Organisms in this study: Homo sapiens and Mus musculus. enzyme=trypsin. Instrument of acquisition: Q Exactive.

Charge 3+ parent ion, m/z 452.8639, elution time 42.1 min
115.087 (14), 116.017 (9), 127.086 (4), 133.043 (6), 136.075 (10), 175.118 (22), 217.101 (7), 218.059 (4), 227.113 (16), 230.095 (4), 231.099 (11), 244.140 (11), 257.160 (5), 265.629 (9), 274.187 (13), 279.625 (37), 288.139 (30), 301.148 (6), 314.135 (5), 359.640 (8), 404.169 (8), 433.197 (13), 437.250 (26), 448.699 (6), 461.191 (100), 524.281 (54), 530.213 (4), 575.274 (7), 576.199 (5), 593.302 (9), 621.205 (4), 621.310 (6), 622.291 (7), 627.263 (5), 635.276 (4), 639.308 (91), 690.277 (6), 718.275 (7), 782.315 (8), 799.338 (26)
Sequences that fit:
  SRC[Carbamidomethyl]GPC[Carbamidomethyl]N[Deamidated]SYVR (prob. 99%)
Modified residues: carbamidomethylation on C3, carbamidomethylation on C6 and deamidation on N7 | Calculated monoisotopic mass: 1355.5711 Da | Cleavages seen: 10 of 10 | Stretches of unproven order: none
Identified fragments:
461.191 → b4
639.308 → y5
524.281 → y4
279.625 → b5²⁺
437.250 → y3
799.338 → y6
175.118 → y1
227.113 → b2-NH3
274.187 → y2
433.197 → a4
231.099 → b4²⁺
244.140 → b2
136.075 → imm. Y
404.169 → b3
359.640 → b6²⁺
782.315 → y6-NH3
718.275 → b6
448.699 → y7²⁺
133.043 → imm. C(cam)
690.277 → a6
257.160 → y2-NH3
218.059 → internal C[Carbamidomethyl]G
635.276 → y10²⁺